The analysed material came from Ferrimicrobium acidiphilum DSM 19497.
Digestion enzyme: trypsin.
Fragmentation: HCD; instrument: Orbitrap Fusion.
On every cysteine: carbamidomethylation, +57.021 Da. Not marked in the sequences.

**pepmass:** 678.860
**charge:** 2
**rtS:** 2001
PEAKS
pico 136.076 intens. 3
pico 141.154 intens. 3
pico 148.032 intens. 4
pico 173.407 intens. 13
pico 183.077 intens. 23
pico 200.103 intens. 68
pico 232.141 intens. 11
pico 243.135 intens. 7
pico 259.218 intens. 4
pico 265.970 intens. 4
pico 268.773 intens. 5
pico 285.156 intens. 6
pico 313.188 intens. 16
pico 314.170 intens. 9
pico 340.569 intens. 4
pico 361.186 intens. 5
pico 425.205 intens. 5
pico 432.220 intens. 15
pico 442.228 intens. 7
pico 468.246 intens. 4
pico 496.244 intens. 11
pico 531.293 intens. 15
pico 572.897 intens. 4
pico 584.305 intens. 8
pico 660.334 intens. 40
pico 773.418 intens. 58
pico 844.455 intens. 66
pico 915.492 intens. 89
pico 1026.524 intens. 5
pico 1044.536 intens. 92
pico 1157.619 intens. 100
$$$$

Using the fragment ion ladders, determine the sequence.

Charge 2+ and m/z 678.860 put the neutral mass of the precursor at 1355.705 Da.

Start at 19.018 (water plus a proton) and follow the y series from the C-terminus:
y2 232.141: +213.123 = a gap that could be G + R, or N + V
y3 361.186: +129.045 = E
y4 432.220: +71.034 = A
y5 531.293: +99.073 = V
y6 660.334: +129.041 = E
y7 773.418: +113.084 = L/I
y8 844.455: +71.037 = A
y9 915.492: +71.037 = A
y10 1044.536: +129.044 = E
y11 1157.619: +113.083 = L/I
Intact peptide (MH+) less the final y ion: 199.09 = a gap that could be A + Q

Beginning at a proton (1.007), read the b ions from the N-terminus:
b2 200.103: +199.096 = a gap that could be A + Q
b3 313.188: +113.085 = L/I
b4 442.228: +129.040 = E
b6 584.305: +142.077 = tentatively A + A

Sequence with mass gaps: [gap 199.096]LEAALEVAE[gap 213.123]. Mass does not tell L from I, so L stands for either.

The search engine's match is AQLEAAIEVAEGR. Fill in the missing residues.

Gap 199.096 -> AQ (199.096)
Gap 213.123 -> GR (213.123)
The peptide's calculated mass is 1355.704 Da.

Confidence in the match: 0.99
What each peak is: b2-NH3 = 183.077; b2 = 200.103; y2 = 232.141; int. LE = 243.135; b3 = 313.188; int. LEA = 314.170; y3 = 361.186; b4-NH3 = 425.205; y4 = 432.220; b4 = 442.228; b5-NH3 = 496.244; y5 = 531.293; b6 = 584.305; y6 = 660.334; y7 = 773.418; y8 = 844.455; y9 = 915.492; y10-H2O = 1026.524; y10 = 1044.536; y11 = 1157.619